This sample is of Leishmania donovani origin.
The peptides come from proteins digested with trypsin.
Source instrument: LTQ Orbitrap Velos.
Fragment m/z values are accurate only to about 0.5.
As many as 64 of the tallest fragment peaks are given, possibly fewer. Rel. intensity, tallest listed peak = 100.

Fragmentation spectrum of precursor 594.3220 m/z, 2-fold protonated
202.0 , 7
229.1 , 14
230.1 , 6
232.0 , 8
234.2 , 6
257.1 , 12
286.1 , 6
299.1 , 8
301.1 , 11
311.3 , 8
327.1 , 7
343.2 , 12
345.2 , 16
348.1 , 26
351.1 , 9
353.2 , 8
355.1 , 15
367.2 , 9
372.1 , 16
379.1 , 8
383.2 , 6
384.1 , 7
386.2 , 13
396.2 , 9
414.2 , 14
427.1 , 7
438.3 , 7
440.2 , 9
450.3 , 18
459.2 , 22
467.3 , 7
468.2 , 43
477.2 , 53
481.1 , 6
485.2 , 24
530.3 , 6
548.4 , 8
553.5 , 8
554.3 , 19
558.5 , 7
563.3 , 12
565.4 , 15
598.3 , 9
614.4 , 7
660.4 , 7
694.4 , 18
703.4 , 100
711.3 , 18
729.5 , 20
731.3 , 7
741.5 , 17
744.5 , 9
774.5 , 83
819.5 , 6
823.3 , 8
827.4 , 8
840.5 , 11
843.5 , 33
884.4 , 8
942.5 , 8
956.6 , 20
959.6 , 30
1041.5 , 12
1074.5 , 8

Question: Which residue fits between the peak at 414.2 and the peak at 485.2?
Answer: Observed 71.0, residue mass 71.0, matched to alanine (A).

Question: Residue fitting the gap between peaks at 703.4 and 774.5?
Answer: The gap is 71.1, which matches alanine (A), residue mass 71.0.

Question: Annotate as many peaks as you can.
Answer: 234.2 -> y2 +SK, 348.1 -> y3 +N, 477.2 -> y4 +E, 703.4 -> y6 +IL, 774.5 -> y7 +A, 959.6 -> y9 +NA, 1074.5 -> y10 +D, 229.1 -> b2 +ID, 343.2 -> b3 +N, 414.2 -> b4 +A, 485.2 -> b5 +A, 598.3 -> b6 +I, 711.3 -> b7 +L, 840.5 -> b8 +E, 1041.5 -> b10 +NS, 459.2 -> y4-H2O, 827.4 -> y8-H2O, 942.5 -> y9-NH3, 396.2 -> b4-H2O, 467.3 -> b5-H2O, 468.2 -> b5-NH3, 694.4 -> b7-NH3, 823.3 -> b8-NH3, 386.2 -> a4

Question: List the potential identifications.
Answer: IDNAAILENSK
Est. probability: 99%